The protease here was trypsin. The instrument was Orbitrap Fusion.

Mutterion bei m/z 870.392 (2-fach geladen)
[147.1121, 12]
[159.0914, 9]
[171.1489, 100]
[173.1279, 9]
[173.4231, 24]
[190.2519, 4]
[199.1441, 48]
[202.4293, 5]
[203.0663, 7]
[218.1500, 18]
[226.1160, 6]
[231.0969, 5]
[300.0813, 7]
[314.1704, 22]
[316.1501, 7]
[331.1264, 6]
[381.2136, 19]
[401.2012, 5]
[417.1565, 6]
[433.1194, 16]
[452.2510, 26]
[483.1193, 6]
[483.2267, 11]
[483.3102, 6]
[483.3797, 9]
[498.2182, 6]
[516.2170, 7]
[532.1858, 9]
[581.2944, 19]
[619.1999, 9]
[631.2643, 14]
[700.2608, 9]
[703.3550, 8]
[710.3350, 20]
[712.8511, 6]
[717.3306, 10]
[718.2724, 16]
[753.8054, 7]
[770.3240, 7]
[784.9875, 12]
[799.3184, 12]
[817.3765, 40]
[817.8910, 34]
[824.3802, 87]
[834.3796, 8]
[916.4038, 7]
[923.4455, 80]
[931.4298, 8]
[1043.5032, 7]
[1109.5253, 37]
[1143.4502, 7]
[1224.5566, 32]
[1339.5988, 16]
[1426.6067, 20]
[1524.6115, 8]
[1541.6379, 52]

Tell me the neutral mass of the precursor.
The expression (m/z − 1.00728) × 2 evaluates to 1738.769 Da.

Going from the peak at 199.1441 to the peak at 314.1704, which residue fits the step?
Gap 115.0263: aspartate (D), residue mass 115.0269.

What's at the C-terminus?
K, lysine.

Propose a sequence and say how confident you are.
VVDSDDWVNEEAYAK
Conf.: near certain

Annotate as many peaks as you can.
y(1) +K: 147.1121
y(2) +A: 218.1500
y(3) +Y: 381.2136
y(4) +A: 452.2510
y(5) +E: 581.2944
y(6) +E: 710.3350
y(7) +N: 824.3802
y(8) +V: 923.4455
y(9) +W: 1109.5253
y(10) +D: 1224.5566
y(12) +SD: 1426.6067
y(13) +D: 1541.6379
b(2) +VV: 199.1441
b(3) +D: 314.1704
b(4) +S: 401.2012
b(6) +DD: 631.2643
b(8) +WV: 916.4038
y(13)-NH3: 1524.6115
b(5)-H2O: 498.2182
b(7)-H2O: 799.3184
a(2): 171.1489
internal DS: 203.0663
internal DSDD: 433.1194
imm W: 159.0914

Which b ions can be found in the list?
b2, b3, b4, b6 and b8.